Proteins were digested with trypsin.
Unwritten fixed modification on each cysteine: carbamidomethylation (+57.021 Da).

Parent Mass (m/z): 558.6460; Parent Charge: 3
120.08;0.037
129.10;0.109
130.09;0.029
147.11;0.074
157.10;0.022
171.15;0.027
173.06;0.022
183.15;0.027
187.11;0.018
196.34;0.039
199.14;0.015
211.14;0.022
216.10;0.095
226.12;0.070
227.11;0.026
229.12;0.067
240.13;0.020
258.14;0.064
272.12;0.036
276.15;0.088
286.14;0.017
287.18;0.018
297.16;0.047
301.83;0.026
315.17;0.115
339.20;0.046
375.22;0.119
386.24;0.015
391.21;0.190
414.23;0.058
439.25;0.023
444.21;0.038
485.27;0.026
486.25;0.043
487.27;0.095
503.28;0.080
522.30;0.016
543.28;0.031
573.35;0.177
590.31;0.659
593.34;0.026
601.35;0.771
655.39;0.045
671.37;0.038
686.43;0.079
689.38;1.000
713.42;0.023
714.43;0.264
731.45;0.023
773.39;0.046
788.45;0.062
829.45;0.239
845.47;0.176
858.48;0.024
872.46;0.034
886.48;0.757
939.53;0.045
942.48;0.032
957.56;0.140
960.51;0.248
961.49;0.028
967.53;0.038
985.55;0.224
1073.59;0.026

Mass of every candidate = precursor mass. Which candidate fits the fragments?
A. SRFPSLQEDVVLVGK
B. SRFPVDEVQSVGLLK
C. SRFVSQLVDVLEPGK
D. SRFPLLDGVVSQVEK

D
b and y ions matched to peaks: 3 for A, 2 for B, 2 for C and 16 for D.

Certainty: 99%
Peaks accounted for:
  689.38 y6
  601.35 b5
  886.48 b8
  590.31 y5
  714.43 b6
  960.51 y9
  829.45 b7
  985.55 b9
  391.21 b3
  573.35 a5
  845.47 y8
  957.56 a9
  375.22 y3
  315.17 int(VSQ)
  129.10 y1-H2O
  216.10 int(SQ)
  276.15 y2
  503.28 y4
  686.43 a6
  147.11 y1
  229.12 int(LD)
  258.14 y2-H2O
  788.45 y7
  414.23 y8-H2O^2
  297.16 int(VSQ-H2O)
  486.25 y4-NH3
  671.37 y6-H2O
  444.21 int(SQVE)
  967.53 b9-H2O
  120.08 imm. F
  272.12 int(DGV)
  130.09 y1-NH3
  183.15 int(PL-CO)
  171.15 int(VV-CO)
  227.11 b2-NH3
  1073.59 y10
  485.27 y4-H2O
  858.48 a8
  439.25 int(PLLD)
  173.06 int(DG)
  211.14 int(PL)
  157.10 int(GV)
  187.11 int(VS)
  286.14 int(LDG)
  199.14 int(VV)